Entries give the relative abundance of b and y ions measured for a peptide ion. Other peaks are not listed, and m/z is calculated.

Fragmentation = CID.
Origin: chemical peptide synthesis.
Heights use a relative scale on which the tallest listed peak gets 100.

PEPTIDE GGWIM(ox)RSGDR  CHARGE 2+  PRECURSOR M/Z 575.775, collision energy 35
[
175.119 42 "y1"
290.146 2 "y2"
295.654 2 "y5^2+"
301.130 22 "b3"
347.167 6 "y3"
359.179 1 "b6^2+"
369.172 2 "y6^2+"
402.695 1 "b7^2+"
414.214 7 "b4"
425.714 4 "y7^2+"
434.199 16 "y4"
488.719 2 "b9^2+"
518.753 6 "y8^2+"
547.264 14 "y9^2+"
561.249 7 "b5"
590.300 1 "y5"
717.350 6 "b6"
737.336 2 "y6"
804.382 4 "b7"
850.420 1 "y7"
861.404 5 "b8"
976.431 100 "b9"
1036.499 1 "y8"
]

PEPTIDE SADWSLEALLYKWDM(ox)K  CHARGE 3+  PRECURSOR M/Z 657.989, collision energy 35
[
274.103 3 "b3"
294.148 1 "y2"
298.131 1 "y4^2+"
362.178 1 "y5^2+"
409.175 1 "y3"
443.710 1 "y6^2+"
460.183 3 "b4"
500.252 1 "y7^2+"
547.215 1 "b5"
556.794 1 "y8^2+"
592.313 1 "y9^2+"
595.254 1 "y4"
689.356 1 "b12^2+"
713.376 10 "y11^2+"
723.349 1 "y5"
756.892 40 "y12^2+"
782.396 1 "b13^2+"
789.341 1 "b7"
839.909 1 "b14^2+"
849.932 31 "y13^2+"
860.378 1 "b8"
886.413 1 "y6"
907.445 100 "y14^2+"
913.427 1 "b15^2+"
942.964 3 "y15^2+"
973.463 1 "b9"
999.497 1 "y7"
1086.547 1 "b10"
1112.581 1 "y8"
1183.618 1 "y9"
1249.610 1 "b11"
1377.705 1 "b12"
]

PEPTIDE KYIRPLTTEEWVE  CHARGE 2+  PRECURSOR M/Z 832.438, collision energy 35
[
247.129 1 "y2"
292.166 1 "b2"
386.247 1 "b6^2+"
405.250 2 "b3"
433.208 2 "y3"
487.295 1 "b8^2+"
551.816 1 "b9^2+"
561.351 6 "b4"
562.251 1 "y4"
616.338 3 "b10^2+"
630.317 1 "y10^2+"
658.404 2 "b5"
691.293 2 "y5"
709.377 32 "b11^2+"
758.912 100 "b12^2+"
768.391 6 "y12^2+"
771.488 3 "b6"
872.535 2 "b7"
893.389 1 "y7"
973.583 2 "b8"
1006.473 1 "y8"
1102.625 5 "b9"
1103.526 4 "y9"
1231.668 9 "b10"
1259.627 2 "y10"
1372.711 1 "y11"
1417.747 4 "b11"
1516.816 1 "b12"
1535.774 2 "y12"
]

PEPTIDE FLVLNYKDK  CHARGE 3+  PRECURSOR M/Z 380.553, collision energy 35
[
147.113 1 "y1"
261.160 18 "b2"
262.140 3 "y2"
277.153 1 "y4^2+"
334.174 1 "y5^2+"
360.228 2 "b3"
390.716 11 "y6^2+"
440.250 100 "y7^2+"
473.312 1 "b4"
496.792 28 "y8^2+"
497.274 28 "b8^2+"
553.298 1 "y4"
587.355 1 "b5"
667.341 5 "y5"
750.419 1 "b6"
780.425 1 "y6"
878.513 1 "b7"
879.493 1 "y7"
]

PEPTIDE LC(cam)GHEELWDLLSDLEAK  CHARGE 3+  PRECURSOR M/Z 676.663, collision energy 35
[
218.150 4 "y2"
274.122 1 "b2"
288.155 1 "y5^2+"
299.126 1 "b5^2+"
331.143 1 "b3"
331.671 1 "y6^2+"
347.193 5 "y3"
363.647 1 "b6^2+"
388.213 2 "y7^2+"
420.189 2 "b7^2+"
444.755 5 "y8^2+"
460.277 6 "y4"
468.202 2 "b4"
502.269 3 "y9^2+"
513.229 8 "b8^2+"
570.743 47 "b9^2+"
575.304 25 "y5"
595.309 7 "y10^2+"
597.245 2 "b5"
627.285 52 "b10^2+"
662.336 100 "y6"
716.372 1 "y12^2+"
726.288 4 "b6"
727.343 23 "b12^2+"
775.420 63 "y7"
780.893 1 "y13^2+"
784.856 11 "b13^2+"
839.372 11 "b7"
841.398 13 "b14^2+"
849.423 2 "y14^2+"
877.933 2 "y15^2+"
888.504 15 "y8"
905.919 23 "b15^2+"
941.438 13 "b16^2+"
957.949 1 "y16^2+"
1003.531 15 "y9"
1025.451 6 "b8"
1140.478 10 "b9"
1189.610 1 "y10"
1253.562 5 "b10"
1302.694 1 "y11"
1366.646 1 "b11"
1431.737 1 "y12"
1453.678 1 "b12"
1568.705 1 "b13"
1697.838 1 "y14"
]

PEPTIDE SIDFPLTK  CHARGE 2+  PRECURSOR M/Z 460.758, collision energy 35
[
147.113 1 "y1"
201.123 27 "b2"
248.160 2 "y2"
303.186 1 "y5^2+"
316.150 7 "b3"
360.700 1 "y6^2+"
361.245 1 "y3"
417.242 1 "y7^2+"
560.271 1 "b5"
605.366 10 "y5"
673.356 1 "b6"
720.393 100 "y6"
774.403 1 "b7"
833.477 1 "y7"
]

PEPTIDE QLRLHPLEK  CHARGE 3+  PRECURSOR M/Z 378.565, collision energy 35
[
147.113 4 "y1"
195.123 1 "y3^2+"
199.629 1 "b3^2+"
242.150 1 "b2"
243.650 20 "y4^2+"
256.171 1 "b4^2+"
276.155 1 "y2"
312.179 1 "y5^2+"
324.701 13 "b5^2+"
368.721 1 "y6^2+"
373.227 100 "b6^2+"
389.239 2 "y3"
398.251 1 "b3"
429.769 2 "b7^2+"
446.772 1 "y7^2+"
486.292 20 "y4"
494.290 10 "b8^2+"
503.314 5 "y8^2+"
511.335 1 "b4"
623.351 1 "y5"
648.394 8 "b5"
736.435 1 "y6"
892.536 1 "y7"
987.573 1 "b8"
]